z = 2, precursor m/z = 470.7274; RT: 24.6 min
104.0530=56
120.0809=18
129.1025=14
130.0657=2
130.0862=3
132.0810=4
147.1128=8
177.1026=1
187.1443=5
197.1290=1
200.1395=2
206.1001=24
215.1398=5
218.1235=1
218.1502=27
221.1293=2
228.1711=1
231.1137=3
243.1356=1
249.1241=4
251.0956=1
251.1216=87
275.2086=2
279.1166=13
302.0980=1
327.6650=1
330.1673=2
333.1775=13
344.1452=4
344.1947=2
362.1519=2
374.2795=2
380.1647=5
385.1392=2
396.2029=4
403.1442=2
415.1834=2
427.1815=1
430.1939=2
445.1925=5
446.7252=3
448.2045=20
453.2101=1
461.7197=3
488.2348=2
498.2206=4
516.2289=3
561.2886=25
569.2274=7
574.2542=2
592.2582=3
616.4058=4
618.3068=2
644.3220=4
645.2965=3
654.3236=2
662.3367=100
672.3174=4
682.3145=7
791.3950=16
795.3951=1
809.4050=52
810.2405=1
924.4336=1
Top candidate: MFTLDDAK
Confidence in the match: medium
Could also be: MFTIDDAK - very low
Neutral mass: 939.440 Da
Peaks accounted for (first sequence): {"y1": 147.1128, "y2": 218.1502, "y3": 333.1775, "y4": 448.2045, "y5": 561.2886, "y6": 662.3367, "y7": 809.4050, "b2": 279.1166, "b3": 380.1647, "y1-H2O": 129.1025, "y1-NH3": 130.0862, "y2-H2O": 200.1395, "y4-H2O": 430.1939, "y6-H2O": 644.3220, "y7-H2O": 791.3950, "y7-H2O²⁺": 396.2029, "b3-H2O": 362.1519, "a2": 251.1216, "precursor-H2O²⁺": 461.7197, "internal TL-CO": 187.1443, "internal TL-H2O": 197.1290, "internal TL": 215.1398, "internal FT-CO": 221.1293, "internal FT-H2O": 231.1137, "internal FT": 249.1241, "internal DDA": 302.0980, "internal TLD": 330.1673, "internal LDD": 344.1452, "internal LDDA": 415.1834, "internal TLDD": 445.1925, "imm M": 104.0530, "imm F": 120.0809}

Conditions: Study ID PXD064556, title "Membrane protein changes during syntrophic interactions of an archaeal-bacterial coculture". Species listed for the study: Nitratidesulfovibrio vulgaris str. Hildenborough and Methanococcus maripaludis S2. The sample: treatment: monoculture; material: whole cells; medium: CCMA medium, anaerobic, 37 °C; time: stationary phase. Digestion enzyme: trypsin. For these measurements the instrument was Orbitrap Exploris 480 and fragmentation was done by HCD.